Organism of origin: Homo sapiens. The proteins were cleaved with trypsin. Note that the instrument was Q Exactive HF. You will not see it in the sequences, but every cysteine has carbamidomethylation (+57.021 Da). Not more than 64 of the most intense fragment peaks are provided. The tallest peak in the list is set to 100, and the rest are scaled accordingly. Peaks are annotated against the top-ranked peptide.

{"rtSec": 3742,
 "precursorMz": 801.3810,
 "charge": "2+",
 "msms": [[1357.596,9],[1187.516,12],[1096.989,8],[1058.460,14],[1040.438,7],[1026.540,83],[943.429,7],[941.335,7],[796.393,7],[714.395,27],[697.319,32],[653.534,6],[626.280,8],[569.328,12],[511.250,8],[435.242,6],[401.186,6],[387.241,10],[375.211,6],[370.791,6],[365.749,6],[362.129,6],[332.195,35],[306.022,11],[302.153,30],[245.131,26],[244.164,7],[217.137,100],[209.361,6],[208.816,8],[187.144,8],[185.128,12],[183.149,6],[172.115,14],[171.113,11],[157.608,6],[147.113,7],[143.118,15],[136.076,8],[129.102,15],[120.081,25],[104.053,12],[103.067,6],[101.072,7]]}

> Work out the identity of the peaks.
147.113 = y(1) +K; 511.250 = y(4) +NYS; 626.280 = y(5) +D; 697.319 = y(6) +A; 796.393 = y(7) +V; 1058.460 = y(9) +DF; 1187.516 = y(10) +E; 245.131 = b(2) +MI; 302.153 = b(3) +G; 129.102 = y(1)-H2O; 217.137 = a(2); 143.118 = int. IG-CO; 171.113 = int. IG; 104.053 = Imm-M; 120.081 = Imm-F; 136.076 = Imm-Y

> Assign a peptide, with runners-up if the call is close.
MIGLEDFVADNYSK
Chance of being right: 99%
Next best: none found

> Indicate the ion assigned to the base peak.
The peak at m/z 217.137 belongs to a(2), i.e. the first 2 residues (MI), charge 1+, minus CO.

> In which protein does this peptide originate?
FGGY carbohydrate kinase domain-containing protein (FGGY, Q96C11), residues 209 to 222.